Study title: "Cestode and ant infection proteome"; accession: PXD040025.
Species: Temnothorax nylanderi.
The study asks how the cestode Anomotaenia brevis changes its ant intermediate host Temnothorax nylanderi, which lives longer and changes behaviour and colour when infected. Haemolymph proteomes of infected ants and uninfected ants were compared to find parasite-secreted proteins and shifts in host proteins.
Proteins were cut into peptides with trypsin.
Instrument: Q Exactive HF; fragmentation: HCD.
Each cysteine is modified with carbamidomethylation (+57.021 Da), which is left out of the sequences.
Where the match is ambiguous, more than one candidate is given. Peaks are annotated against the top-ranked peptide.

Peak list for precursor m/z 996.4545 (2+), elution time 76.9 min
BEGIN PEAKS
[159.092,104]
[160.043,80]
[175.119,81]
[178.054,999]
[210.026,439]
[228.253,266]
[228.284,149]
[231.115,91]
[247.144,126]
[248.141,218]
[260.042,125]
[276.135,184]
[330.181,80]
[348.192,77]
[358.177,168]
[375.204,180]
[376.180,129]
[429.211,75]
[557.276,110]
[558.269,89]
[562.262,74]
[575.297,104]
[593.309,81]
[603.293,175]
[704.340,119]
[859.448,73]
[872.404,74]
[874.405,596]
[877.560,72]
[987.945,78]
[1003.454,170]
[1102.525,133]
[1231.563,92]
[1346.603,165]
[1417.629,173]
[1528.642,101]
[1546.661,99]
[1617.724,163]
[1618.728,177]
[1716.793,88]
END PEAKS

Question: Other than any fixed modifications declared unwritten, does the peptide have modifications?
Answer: None.

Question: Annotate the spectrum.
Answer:
m/z 175.119: y1 +R
m/z 874.405: y7
m/z 1003.454: y8 +E
m/z 1102.525: y9 +V
m/z 1231.563: y10 +E
m/z 1346.603: y11 +D
m/z 1417.629: y12 +A
m/z 1546.661: y13 +E
m/z 1617.724: y14 +A
m/z 1716.793: y15 +V
m/z 276.135: b2 +QF
m/z 375.204: b3 +V
m/z 1528.642: y13-H2O
m/z 358.177: b3-NH3
m/z 429.211: b4-NH3
m/z 557.276: b5-H2O
m/z 248.141: a2
m/z 987.945: precursor-NH3++
m/z 247.144: internal FV
m/z 159.092: imm(W)
m/z 1618.728: y14 M+1

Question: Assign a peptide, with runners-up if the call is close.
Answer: QFVAEADEVEPGTEWER - confident

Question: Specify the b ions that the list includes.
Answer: b2 and b3.

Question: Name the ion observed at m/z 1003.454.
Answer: Peak at m/z 1003.454, assigned y8: the last 8 residues (EPGTEWER), charge 1+.